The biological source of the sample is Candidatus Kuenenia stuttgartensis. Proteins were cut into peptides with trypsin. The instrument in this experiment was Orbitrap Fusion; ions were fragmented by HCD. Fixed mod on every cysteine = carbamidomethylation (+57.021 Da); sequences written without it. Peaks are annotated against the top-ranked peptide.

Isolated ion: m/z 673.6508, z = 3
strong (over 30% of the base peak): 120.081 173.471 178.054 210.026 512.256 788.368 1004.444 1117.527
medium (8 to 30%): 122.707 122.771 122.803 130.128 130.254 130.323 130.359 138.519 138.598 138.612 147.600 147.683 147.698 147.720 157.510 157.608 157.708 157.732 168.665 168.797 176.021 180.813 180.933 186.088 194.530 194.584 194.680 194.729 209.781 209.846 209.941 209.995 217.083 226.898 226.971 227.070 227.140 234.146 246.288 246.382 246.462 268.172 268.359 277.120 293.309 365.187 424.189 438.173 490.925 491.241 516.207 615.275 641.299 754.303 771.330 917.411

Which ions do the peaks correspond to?
120.08 (imm. F) | 186.09 (b_2) | 234.15 (y_2) | 365.19 (y_3) | 424.19 (int. FEF) | 512.26 (y_4) | 516.21 (b_5) | 615.28 (b_6) | 641.30 (y_5) | 771.33 (b_8-H2O) | 788.37 (y_6) | 917.41 (y_7) | 1004.44 (y_8) | 1117.53 (y_9)

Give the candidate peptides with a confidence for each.
* ANNSEVSSILSEFEFMSK (99%)